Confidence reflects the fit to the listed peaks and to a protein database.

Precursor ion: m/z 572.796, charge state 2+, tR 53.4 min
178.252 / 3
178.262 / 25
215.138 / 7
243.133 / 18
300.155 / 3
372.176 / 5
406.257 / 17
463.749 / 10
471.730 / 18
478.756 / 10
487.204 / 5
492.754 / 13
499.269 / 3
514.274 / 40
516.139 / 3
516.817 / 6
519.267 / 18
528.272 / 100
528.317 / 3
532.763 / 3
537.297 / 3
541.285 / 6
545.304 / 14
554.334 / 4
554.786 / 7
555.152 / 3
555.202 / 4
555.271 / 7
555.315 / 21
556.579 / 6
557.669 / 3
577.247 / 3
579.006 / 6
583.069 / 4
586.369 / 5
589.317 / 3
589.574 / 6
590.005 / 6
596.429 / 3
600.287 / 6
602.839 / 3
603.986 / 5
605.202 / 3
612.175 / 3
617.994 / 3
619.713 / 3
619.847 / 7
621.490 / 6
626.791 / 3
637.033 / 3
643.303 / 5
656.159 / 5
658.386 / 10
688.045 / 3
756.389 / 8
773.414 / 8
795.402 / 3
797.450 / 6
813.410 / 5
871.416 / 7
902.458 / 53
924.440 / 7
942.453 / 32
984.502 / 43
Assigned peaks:
545.304	y5
658.386	y6 +I
773.414	y7 +D
902.458	y8 +E
243.133	b2 +IE
372.176	b3 +E
487.204	b4 +D
600.287	b5 +I
756.389	b6 +R
871.416	b7 +D
984.502	b8 +L
492.754	b8^2+
528.272	b9^2+ +A
519.267	b9-18^2+
215.138	a2
300.155	internal DLA
Candidate peptides:
1. IEEDIRDLAA	very strong
Modified residues: none
Chemical formula: C48H81N13O19
Cleavages seen: 8 of 9
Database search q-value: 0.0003
Protein match: Deoxynucleotidyltransferase terminal-interacting protein 1 (DNTTIP1, Q9H147)
Protein positions: 270-279
Neutral mass: 1143.577 Da

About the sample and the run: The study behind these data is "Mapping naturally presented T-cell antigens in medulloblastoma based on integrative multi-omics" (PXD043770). The sample derives from Homo sapiens. Recorded for this sample: material: brain tumor tissue; clinical group: medulloblastoma; extract: HLA class I immunoprecipitation (W6/32). The peptides went into the measurement without being digested by a protease. Mass spectrometer Orbitrap Fusion Lumos, fragmentation CID.